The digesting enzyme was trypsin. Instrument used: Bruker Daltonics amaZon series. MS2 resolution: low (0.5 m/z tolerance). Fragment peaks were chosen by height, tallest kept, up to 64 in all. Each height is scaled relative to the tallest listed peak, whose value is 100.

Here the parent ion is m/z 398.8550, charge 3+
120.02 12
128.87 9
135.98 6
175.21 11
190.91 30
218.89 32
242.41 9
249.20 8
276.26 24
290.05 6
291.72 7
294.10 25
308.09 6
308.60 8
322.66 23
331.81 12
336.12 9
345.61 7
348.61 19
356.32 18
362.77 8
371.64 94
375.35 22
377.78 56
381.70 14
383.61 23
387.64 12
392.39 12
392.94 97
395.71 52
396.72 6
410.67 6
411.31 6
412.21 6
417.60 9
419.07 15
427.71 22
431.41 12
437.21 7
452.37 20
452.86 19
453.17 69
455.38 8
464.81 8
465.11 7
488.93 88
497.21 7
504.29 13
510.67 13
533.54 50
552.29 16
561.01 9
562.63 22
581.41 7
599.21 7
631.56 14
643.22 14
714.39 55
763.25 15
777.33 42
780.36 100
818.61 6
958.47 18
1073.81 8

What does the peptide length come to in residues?
Length: 10 residues.

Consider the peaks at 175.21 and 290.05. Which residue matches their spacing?
The gap amounts to 114.84; the matching residue is aspartate (D) at residue mass 115.03.

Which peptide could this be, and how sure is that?
AFDHTAVYDR - 99%

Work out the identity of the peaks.
F immonium (120.02); Y immonium (135.98); y1 (175.21); a2 (190.91); b2 (218.89); y2 (290.05); y6^2 or b7-H2O^2 (362.77); b7^2 (371.64); y9^3 (375.35); prec-H2O^3 (392.94); y7^2 (431.41); y3 or b8^2 (453.17); y8^2 (488.93); b9^2 (510.67); y4 (552.29); y9^2 (562.63); b6 (643.22)